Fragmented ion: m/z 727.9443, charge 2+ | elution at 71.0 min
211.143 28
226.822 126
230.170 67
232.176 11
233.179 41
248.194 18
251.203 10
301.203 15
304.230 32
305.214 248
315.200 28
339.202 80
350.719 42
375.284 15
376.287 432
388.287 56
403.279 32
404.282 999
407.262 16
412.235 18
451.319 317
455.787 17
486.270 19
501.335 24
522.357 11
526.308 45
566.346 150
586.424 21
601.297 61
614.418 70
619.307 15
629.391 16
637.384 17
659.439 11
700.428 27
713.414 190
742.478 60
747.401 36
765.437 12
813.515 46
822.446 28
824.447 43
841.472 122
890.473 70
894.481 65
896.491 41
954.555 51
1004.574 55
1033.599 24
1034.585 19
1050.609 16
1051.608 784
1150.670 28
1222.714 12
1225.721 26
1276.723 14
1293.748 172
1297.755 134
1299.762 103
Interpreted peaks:
| m/z | ion |
|---|---|
| 451.319 | y1 |
| 566.346 | y2 |
| 713.414 | y3 |
| 841.472 | y4 |
| 954.555 | y5 |
| 1051.608 | y6 |
| 526.308 | y6++ |
| 404.282 | b1 |
| 501.335 | b2 |
| 614.418 | b3 |
| 742.478 | b4 |
| 1004.574 | b6 |
| 824.447 | y4-NH3 |
| 412.235 | y4-H2O++ |
| 1033.599 | y6-H2O |
| 1034.585 | y6-NH3 |
| 376.287 | a1 |
| 586.424 | a3 |
| 211.143 | internal PL |
| 339.202 | internal PLQ |
| 486.270 | internal PLQF |
| 601.297 | internal PLQFD |
| 305.214 | cleaved tag |
Ranked matches:
- (tmtpro)-VPLQFDK(tmtpro), probability 99%
Theoretical neutral mass: 1453.8790 Da | Precursor mass error: -3.4 ppm | Explained intensity: 73% | Bond coverage: 6 of 6 | Neutral mass: 1453.874 Da

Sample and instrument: This sample is of Bdellovibrio bacteriovorus HD100 origin. For digestion, trypsin was used. Source instrument: Orbitrap Fusion Lumos.